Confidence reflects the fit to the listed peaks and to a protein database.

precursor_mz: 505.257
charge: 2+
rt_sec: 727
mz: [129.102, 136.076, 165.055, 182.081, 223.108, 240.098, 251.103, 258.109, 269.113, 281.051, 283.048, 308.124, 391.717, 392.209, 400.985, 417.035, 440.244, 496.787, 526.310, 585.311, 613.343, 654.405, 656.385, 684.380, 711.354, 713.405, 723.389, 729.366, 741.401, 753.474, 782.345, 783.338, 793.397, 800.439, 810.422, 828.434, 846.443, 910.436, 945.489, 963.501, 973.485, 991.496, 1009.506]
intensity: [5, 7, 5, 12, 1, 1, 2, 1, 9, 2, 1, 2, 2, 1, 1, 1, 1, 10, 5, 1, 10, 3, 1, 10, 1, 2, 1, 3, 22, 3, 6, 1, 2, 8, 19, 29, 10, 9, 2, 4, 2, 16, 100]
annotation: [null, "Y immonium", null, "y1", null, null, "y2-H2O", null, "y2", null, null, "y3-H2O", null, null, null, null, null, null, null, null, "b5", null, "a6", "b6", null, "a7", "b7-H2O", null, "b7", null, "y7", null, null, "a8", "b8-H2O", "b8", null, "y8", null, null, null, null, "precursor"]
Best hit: VKRNDAGSY
ID confidence: secure
Monoisotopic mass: 1008.4989 Da
Matched intensity: 74%
Bonds covered: 6 of 8
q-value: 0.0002
Source protein: Cell adhesion molecule CEACAM6 (CEACAM6, P40199)
Organism: Homo sapiens
Measured neutral mass: 1008.499 Da
Residues the ladder does not order: R3-D5

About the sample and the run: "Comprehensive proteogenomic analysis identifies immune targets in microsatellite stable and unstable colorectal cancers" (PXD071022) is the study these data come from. Organism of origin: Homo sapiens. Sample details: material: primary tumor tissue (colon); clinical group: colorectal adenocarcinoma; extract: HLA class I peptides (W6/32 immunoprecipitation). No enzymatic digestion preceded the measurement of these peptides. The measurements were made on Orbitrap Ascend.